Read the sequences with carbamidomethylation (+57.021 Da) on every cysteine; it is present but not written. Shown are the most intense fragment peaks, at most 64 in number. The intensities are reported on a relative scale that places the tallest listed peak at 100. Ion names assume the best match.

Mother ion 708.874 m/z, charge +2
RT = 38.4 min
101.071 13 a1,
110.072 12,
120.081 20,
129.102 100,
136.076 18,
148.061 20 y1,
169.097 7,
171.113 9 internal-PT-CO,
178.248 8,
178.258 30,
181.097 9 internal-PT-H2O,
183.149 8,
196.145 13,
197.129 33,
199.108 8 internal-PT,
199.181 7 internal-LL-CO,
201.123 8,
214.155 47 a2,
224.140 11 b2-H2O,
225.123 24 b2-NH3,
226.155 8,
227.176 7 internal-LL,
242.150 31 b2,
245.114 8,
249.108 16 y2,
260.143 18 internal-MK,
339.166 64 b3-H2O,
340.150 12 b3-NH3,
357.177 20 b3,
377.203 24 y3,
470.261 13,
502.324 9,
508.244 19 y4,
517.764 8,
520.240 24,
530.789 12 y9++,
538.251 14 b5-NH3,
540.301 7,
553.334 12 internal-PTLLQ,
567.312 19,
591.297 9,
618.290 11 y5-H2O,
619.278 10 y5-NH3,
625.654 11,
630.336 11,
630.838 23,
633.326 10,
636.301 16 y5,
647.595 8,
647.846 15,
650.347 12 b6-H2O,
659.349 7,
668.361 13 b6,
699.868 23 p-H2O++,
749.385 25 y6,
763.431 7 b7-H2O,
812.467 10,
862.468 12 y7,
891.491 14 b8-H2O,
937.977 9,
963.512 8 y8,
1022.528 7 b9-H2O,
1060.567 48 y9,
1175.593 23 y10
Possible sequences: {"QLDPTLLQMKTE": "confident"}
Calculated monoisotopic mass: 1415.7330 Da
Intensity explained: 57%
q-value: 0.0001
Protein: Transcriptional repressor CTCF (CTCF, P49711)
Taxon: Homo sapiens
Precursor neutral mass: 1415.733 Da
Order taken from the database: Q1-L2

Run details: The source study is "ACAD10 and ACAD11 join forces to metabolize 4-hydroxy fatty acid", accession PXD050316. Species: Homo sapiens. Proteins were proteolysed with Glu-C. The measurements used Orbitrap Fusion Lumos as the mass spectrometer and HCD for fragmentation.